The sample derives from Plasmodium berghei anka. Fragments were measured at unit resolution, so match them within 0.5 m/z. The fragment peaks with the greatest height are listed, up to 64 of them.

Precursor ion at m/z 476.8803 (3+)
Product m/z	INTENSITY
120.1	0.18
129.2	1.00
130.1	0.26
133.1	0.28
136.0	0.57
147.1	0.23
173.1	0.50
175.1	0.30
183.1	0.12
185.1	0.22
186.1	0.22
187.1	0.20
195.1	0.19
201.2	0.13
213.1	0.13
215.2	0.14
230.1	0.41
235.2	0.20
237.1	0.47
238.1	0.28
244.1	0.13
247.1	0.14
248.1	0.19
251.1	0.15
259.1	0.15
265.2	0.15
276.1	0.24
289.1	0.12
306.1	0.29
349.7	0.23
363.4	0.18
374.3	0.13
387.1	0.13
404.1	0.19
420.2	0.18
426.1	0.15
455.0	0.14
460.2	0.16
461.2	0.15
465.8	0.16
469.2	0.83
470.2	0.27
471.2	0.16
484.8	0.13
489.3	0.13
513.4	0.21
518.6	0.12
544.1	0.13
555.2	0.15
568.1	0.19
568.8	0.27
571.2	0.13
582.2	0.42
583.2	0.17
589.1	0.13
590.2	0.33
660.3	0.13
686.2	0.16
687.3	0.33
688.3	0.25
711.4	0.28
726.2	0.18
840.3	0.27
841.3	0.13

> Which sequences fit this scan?
C(cam)DQGKEEIYMR, probability 0.99

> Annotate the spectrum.
Imm-Y at 136.0 | y1 at 175.1 | a2 at 248.1 | b2 at 276.1 | y2-17 at 289.1 | y2 at 306.1 | b3-17 at 387.1 | b3 at 404.1 | y3 at 469.2 | y3 M+1 at 470.2 | y7^2 at 484.8 | y8^2 at 513.4 | b5-18 at 571.2 | y4 at 582.2 | y4 M+1 at 583.2 | y5 at 711.4 | y6 at 840.3 | y6 M+1 at 841.3

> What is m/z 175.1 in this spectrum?
m/z 175.1 represents y1, namely the last residue (R), charge 1+.

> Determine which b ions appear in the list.
b2 and b3.

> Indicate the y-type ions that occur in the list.
y1, y2, y3, y4, y5, y6, y7 and y8.